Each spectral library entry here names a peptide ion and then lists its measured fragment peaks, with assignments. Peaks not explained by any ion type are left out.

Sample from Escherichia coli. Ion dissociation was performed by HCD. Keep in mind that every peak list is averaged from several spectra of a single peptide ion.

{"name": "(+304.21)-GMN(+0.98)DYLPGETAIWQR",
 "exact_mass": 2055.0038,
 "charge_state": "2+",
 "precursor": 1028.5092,
 "mz": [159.092,175.120,286.151,305.211,362.233,465.279,472.233,489.256,493.274,569.291,608.302,723.329,774.429,886.396,999.478,1019.998,1040.513,1057.546,1170.611,1333.688,1334.709,1335.694,1448.728,1563.761,1564.742],
 "intensity": [18.5,58.9,13.9,19.5,82.2,32.6,14.1,16.8,43.0,14.0,100.0,49.9,26.5,27.6,50.7,14.0,15.1,88.2,18.0,51.0,38.4,17.3,69.5,44.9,41.5],
 "ann": ["imm. W","y1","y2-NH3","tag ion","b1","a2","y3-NH3","y3","b2","internal-PGETAI","b3","b4","y6","b5","b6","prec-NH3++","y9-NH3","y9","y10","y11","y11 isotope","y11 2nd isotope","y12","y13","y13 isotope"]}
ID confidence: secure, 99%